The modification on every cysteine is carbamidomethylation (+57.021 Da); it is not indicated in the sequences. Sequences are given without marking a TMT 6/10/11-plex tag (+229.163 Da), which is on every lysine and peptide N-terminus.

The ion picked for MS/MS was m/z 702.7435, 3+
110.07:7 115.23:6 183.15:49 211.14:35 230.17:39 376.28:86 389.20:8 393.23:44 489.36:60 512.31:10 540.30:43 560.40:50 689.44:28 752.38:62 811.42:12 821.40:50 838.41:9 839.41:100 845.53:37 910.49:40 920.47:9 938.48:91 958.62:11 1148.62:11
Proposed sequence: YFPDSVPLIGVEALK
Probability: 0.99
Close rivals: nothing close
Modified residues: only the fixed ones
Calculated mass: 2105.2178 Da
Error: -4.3 ppm
Backbone bonds with an ion: 11 of 14
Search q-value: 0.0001
Precursor neutral mass: 2105.209 Da
Order not fixed by the main ion series: P3-D4, P7-L8, G10-V11
Marked peaks: y1+ at 376.28, y2+ at 489.36, y3+ at 560.40, y4+ at 689.44, y6+ at 845.53, y7+ at 958.62, b1+ at 393.23, b2+ at 540.30, b4+ at 752.38, b5+ at 839.41, b6+ at 938.48, b8+ at 1148.62, b5-H2O+ at 821.40, b6-H2O+ at 920.47, a2+ at 512.31, a5+ at 811.42, a6+ at 910.49, PL-CO internal at 183.15, PL internal at 211.14, whole tag at 230.17

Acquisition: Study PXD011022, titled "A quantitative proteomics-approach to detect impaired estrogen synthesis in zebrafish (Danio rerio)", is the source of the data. Taxon: Danio rerio. Experimental condition: material: liver; time: 21 days exposure. The proteins were cleaved with trypsin. The mass spectrometer used for acquisition was Q Exactive.